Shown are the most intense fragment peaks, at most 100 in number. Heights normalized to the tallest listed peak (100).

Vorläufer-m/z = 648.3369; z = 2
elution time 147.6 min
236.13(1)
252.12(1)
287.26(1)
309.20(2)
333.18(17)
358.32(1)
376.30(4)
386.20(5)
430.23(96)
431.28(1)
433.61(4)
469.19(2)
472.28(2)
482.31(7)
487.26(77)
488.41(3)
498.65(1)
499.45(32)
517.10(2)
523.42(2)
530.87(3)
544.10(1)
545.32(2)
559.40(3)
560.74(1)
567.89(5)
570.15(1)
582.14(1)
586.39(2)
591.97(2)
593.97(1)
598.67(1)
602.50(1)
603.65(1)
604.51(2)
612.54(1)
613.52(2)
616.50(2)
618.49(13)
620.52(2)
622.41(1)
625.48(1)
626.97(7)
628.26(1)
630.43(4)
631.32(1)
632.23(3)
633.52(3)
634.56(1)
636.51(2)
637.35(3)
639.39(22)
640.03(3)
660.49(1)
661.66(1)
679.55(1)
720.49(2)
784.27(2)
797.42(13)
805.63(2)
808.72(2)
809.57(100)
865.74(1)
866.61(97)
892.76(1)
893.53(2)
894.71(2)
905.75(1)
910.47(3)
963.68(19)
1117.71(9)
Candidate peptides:
  [TMT6plex]-GVLFYGPPGC[Carbamidomethyl] (confident, 99%)
Mods: a TMT 6/10/11-plex tag on the N-terminus and carbamidomethylation on C10
Mass error: +0.7 ppm
Cleavages seen: 6 of 9
Protein match: Transitional endoplasmic reticulum ATPase (VCP, P55072)
Measured neutral mass: 1294.659 Da
Specificity: one end was not made by the enzyme
Residues whose order the peaks leave open: G1-V2, F4-Y5, P8-G9
Explained peaks: y3 = 333.18, b2 = 386.20, y4 = 430.23, y4 iso1 = 431.28, y5 = 487.26, y5 iso1 = 488.41, b3 = 499.45, a4 = 618.49, y6-H2O = 632.23, p-H2O++ = 639.39, y7 = 797.42, b5 = 809.57, b6 = 866.61, y8 = 910.47, b7 = 963.68, b9 = 1117.71

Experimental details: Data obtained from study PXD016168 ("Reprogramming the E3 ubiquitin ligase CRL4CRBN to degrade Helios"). The sample derives from Homo sapiens. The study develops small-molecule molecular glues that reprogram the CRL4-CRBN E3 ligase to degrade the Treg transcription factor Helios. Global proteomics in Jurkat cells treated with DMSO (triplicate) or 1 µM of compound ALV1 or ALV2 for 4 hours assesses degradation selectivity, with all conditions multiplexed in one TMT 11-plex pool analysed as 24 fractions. Experimental condition: run type: fraction series; strain: Jurkat; material: cells; health: T-cell acute lymphoblastic leukemia cell line; time: 4 hours; tmt channels: vehicle (DMSO) x3, ALV1 1 µM, ALV2 1 µM; fraction: 10. Protease used: trypsin. Acquired on Orbitrap Fusion Lumos with CID. The fragment scans are low resolution (about ±0.5 m/z).